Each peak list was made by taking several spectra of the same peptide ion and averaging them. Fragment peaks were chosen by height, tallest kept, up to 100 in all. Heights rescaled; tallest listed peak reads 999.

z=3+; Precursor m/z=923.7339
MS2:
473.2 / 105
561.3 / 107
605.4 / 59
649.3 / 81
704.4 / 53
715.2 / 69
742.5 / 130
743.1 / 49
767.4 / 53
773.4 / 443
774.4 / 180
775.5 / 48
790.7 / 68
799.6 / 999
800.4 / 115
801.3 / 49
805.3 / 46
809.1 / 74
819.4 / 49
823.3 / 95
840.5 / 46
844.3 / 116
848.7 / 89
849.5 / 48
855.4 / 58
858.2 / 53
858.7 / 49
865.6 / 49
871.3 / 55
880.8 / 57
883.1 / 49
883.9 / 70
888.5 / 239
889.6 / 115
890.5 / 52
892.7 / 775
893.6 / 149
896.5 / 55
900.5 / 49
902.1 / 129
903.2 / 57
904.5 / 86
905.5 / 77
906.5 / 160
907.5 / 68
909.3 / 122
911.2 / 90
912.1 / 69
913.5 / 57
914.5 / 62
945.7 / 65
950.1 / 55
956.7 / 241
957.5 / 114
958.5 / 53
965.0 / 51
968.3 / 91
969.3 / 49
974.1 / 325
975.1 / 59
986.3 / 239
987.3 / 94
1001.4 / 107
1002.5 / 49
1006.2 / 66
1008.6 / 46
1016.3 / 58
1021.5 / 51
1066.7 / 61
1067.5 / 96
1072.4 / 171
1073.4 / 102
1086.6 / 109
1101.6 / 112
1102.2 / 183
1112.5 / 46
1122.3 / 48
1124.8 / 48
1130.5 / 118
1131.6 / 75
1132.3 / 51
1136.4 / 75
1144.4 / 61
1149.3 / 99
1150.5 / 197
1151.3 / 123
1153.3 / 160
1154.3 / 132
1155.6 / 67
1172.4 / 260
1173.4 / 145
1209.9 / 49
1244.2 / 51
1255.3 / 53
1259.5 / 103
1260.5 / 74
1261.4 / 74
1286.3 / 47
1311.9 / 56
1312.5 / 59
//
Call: STYLGDWYSVNWM[Oxidation]EDSDVEDLTK (very high)
Chemical formula: C122H173N27O45S
Theoretical neutral mass: 2768.1800 Da
Taxon: Rattus norvegicus
Residues the ladder does not order: S1-L4, G5-W7, E19-K23
Peaks accounted for:
605.4	y_5
649.3	y_11^2
704.4	y_6
742.5	y_12^2
799.6	y_13^2
805.3	b_7-H2O
819.4	y_7
823.3	b_7
848.7	y_14^2
892.7	y_15^2
906.5	y_8
907.5	y_8 13C
968.3	b_8-H2O
969.3	b_8-H2O 13C
974.1	y_16^2
986.3	b_8
987.3	b_8 13C
1021.5	y_9
1150.5	y_10
1151.3	y_10 13C
1153.3	y_19^2
1172.4	b_10
1173.4	b_10 13C

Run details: Sampled organism(s): Rattus norvegicus. The fragments were produced by CID. Fragments were measured at unit resolution, so match them within 0.5 m/z.